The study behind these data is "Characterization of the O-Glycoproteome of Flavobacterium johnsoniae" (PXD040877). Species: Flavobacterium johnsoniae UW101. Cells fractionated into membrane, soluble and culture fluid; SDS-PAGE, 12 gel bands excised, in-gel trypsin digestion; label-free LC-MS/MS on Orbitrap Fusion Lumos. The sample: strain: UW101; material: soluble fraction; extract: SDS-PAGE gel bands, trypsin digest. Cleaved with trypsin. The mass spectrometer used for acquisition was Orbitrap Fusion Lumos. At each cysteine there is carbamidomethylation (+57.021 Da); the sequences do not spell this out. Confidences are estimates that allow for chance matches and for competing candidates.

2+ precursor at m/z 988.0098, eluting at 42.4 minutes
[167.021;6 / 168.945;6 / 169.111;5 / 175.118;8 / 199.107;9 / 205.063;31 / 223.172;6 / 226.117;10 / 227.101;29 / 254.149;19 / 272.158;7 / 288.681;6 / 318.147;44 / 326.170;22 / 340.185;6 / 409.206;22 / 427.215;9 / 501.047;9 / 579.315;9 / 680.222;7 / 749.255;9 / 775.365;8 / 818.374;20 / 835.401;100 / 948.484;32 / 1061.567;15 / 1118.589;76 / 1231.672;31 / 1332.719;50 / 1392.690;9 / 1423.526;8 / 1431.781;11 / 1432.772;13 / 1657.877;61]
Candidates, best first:
1) M[Oxidation]GLPEVTLGLIPGYGGTQR [99%]
PTMs: oxidation on M1
Bonds covered: 10 of 18
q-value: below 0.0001
Source protein: Enoyl-CoA hydratase/isomerase (Fjoh_0936, A5FLF7)
Protein's organism: Flavobacterium johnsoniae
Neutral mass: 1974.005 Da
Residues the ladder does not order: M1-G2, P4-E5, P12-Q18
Annotation: 175.118 = y1 | 199.107 = internal PE-CO | 205.063 = b2 | 227.101 = internal PE | 254.149 = b3-CH4SO | 272.158 = internal TLG | 318.147 = b3 | 326.170 = internal PEV | 340.185 = internal LPE | 427.215 = internal PEVT | 579.315 = b6-CH4SO | 818.374 = y8-NH3 | 835.401 = y8 | 948.484 = y9 | 1061.567 = y10 | 1118.589 = y11 | 1231.672 = y12 | 1332.719 = y13 | 1431.781 = y14 | 1657.877 = y16